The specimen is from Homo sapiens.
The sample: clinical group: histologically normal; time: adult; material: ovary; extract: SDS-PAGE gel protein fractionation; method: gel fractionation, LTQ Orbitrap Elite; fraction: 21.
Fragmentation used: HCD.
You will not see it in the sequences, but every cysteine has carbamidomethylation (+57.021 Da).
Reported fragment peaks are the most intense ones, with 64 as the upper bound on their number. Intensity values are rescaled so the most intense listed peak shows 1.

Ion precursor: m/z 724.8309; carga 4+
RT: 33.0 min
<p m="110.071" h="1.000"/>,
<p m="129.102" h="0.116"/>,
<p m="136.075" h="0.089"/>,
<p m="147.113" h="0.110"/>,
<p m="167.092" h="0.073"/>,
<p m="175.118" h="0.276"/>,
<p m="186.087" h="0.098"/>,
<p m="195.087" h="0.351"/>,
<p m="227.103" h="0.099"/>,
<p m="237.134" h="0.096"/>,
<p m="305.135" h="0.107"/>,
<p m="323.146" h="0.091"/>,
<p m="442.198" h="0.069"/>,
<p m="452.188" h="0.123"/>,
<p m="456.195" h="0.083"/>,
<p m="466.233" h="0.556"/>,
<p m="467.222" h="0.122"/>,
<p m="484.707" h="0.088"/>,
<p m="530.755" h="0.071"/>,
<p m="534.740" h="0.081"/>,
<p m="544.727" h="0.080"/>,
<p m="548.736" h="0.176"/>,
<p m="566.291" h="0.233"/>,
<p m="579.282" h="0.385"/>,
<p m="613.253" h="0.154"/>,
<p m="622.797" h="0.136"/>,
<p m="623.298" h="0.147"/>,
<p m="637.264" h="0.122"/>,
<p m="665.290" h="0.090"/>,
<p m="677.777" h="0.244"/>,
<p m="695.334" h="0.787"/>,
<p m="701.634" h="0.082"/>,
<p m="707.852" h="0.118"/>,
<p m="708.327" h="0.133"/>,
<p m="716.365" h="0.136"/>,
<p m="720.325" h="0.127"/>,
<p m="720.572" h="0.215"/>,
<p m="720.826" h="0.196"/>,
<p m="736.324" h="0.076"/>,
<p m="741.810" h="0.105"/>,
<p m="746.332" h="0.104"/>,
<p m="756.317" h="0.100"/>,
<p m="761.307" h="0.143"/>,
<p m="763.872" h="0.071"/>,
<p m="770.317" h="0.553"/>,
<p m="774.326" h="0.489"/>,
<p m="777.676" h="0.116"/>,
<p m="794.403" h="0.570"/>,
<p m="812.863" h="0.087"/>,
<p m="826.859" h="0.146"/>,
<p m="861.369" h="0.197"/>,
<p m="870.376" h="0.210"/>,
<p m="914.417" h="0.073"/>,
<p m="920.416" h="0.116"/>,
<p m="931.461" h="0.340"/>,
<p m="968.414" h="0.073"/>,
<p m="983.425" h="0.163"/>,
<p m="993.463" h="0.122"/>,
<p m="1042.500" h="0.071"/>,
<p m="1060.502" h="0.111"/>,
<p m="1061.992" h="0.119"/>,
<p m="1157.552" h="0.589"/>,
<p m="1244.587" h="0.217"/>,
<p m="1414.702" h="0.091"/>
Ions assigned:
175.12	y1
467.22	y3
566.29	y4
695.33	y5
794.40	y6
931.46	y7
466.23	y7(2+)
1060.50	y8
530.76	y8(2+)
1157.55	y9
579.28	y9(2+)
1244.59	y10
622.80	y10(2+)
1414.70	y12
707.85	y12(2+)
993.46	y17(2+)
1061.99	y18(2+)
708.33	y18(3+)
920.42	y24(3+)
195.09	b2
323.15	b3
452.19	b4
637.26	b6
774.33	b7
456.20	b8(2+)
968.41	b9
484.71	b9(2+)
548.74	b10(2+)
613.25	b11(2+)
677.78	b12(2+)
741.81	b13(2+)
770.32	b14(2+)
826.86	b15(2+)
870.38	b16(2+)
983.43	b18(2+)
701.63	b19(3+)
777.68	b21(3+)
1042.50	y8-18
305.14	b3-18
756.32	b7-18
761.31	b14-18(2+)
861.37	b16-18(2+)
167.09	a2
746.33	a7
720.33	precursor-18(4+)
720.57	precursor-17(4+)
186.09	GQ internal
227.10	PE internal
237.13	HV internal
110.07	imm(H)
136.08	imm(Y)
623.30	y10(2+) M+1
720.83	precursor-17(4+) M+1
Interpretation: HGQEQGHHGQEEQGLSPEHVEVYER
Est. probability: 0.99
PTMs: none; Calculated mass: 2895.2921 Da; Precursor mass error: +0.8 ppm; Explained intensity: 92%; Bond coverage: 22 of 24; Protein match: Protamine-2 (PRM2, P04554); Location: 22-46; Observed mass: 2895.294 Da